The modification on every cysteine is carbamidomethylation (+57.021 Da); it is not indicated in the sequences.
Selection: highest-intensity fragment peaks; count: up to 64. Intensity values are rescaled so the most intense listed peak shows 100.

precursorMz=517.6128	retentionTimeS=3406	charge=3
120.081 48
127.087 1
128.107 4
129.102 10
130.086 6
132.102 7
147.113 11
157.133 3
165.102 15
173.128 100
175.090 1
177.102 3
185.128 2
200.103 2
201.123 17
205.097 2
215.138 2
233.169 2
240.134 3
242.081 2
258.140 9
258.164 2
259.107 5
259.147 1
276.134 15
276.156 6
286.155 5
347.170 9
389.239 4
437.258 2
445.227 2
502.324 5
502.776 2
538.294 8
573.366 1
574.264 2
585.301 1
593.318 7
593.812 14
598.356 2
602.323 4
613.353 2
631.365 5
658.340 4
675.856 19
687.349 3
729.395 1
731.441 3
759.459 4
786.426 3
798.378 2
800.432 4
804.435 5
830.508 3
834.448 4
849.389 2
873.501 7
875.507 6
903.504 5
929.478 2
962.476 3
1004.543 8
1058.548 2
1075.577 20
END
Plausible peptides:
- SLFQAMNKELIEK | 0.99
Molecular formula: C69H115N17O21S
Monoisotopic mass: 1549.8174 Da
Precursor mass error: -0.5 ppm
Matched intensity: 72%
Bond coverage: 11 of 12
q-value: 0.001
Protein match: Desmoplakin (DSP, P15924)
Protein positions: 2349-2361
Cleavage: one end was not made by the enzyme
Residues whose order the peaks leave open: S1-L2
Ions assigned:
120.081 → imm F
129.102 → y1-H2O
130.086 → y1-NH3
147.113 → y1
173.128 → a2
200.103 → int(QA)
201.123 → b2
276.134 → int(FQ)
276.156 → y2
347.170 → int(FQA)
389.239 → y3
437.258 → y7^2
502.324 → y4
502.776 → y8^2
538.294 → y9^2
593.318 → y10-H2O^2
593.812 → y10-NH3^2
602.323 → y10^2
613.353 → y5-H2O
631.365 → y5
675.856 → y11^2
759.459 → y6
873.501 → y7
1004.543 → y8
1058.548 → y9-NH3
1075.577 → y9

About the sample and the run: The sample derives from Homo sapiens. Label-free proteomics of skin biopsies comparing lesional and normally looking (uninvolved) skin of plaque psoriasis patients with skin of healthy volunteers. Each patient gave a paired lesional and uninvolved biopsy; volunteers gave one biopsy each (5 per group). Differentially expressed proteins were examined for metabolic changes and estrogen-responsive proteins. Conditions of this sample: material: healthy skin; clinical group: healthy volunteer. enzyme=trypsin. Instrument used: Q Exactive. Fragmentation used: HCD.